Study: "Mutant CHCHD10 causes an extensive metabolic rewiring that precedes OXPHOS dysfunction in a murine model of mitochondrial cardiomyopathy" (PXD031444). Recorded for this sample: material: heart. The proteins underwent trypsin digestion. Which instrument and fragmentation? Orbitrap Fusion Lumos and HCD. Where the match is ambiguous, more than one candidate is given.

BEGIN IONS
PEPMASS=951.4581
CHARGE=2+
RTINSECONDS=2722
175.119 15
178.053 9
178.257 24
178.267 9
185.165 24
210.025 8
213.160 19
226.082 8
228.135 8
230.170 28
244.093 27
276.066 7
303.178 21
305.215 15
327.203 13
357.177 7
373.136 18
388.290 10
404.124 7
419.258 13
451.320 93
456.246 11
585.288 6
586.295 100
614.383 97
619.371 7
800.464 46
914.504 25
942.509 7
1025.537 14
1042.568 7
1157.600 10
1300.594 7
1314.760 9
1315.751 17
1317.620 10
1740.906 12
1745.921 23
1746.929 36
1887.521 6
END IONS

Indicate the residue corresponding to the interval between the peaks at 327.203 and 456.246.
Gap 129.043: glutamate (E), residue mass 129.043.

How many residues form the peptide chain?
12 residues.

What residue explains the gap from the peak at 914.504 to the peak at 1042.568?
With a residue mass of 128.059, glutamine (Q) matches the gap of 128.064.

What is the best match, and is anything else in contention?
VLNEEC(+57.02)DQNWYK(+304.21) [secure, 99%]

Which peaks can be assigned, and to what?
| m/z | ion |
|---|---|
| 614.383 | y2 |
| 451.320 | y1 |
| 800.464 | y3 |
| 244.093 | internal-NE |
| 914.504 | y4 |
| 185.165 | a2 |
| 213.160 | b2 |
| 373.136 | internal-NEE |
| 305.215 | tag ion |
| 1025.537 | y5-NH3 |
| 327.203 | b3 |
| 456.246 | b4 |
| 1317.620 | y7 |
| 1157.600 | y6 |
| 228.135 | internal-LN |
| 226.082 | internal-NE-H2O |
| 1300.594 | y7-NH3 |
| 357.177 | internal-LNE |
| 1042.568 | y5 |
| 276.066 | internal-C(+57.02)D |
| 404.124 | internal-C(+57.02)DQ |
| 585.288 | b5 |

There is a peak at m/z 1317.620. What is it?
m/z 1317.620 corresponds to y7, i.e. the last 7 residues (CDQNWYK), charge 1+.

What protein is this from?
Growth factor receptor-bound protein 2 (Grb2, Q60631), residues 27 to 38.

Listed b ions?
b2, b3, b4 and b5.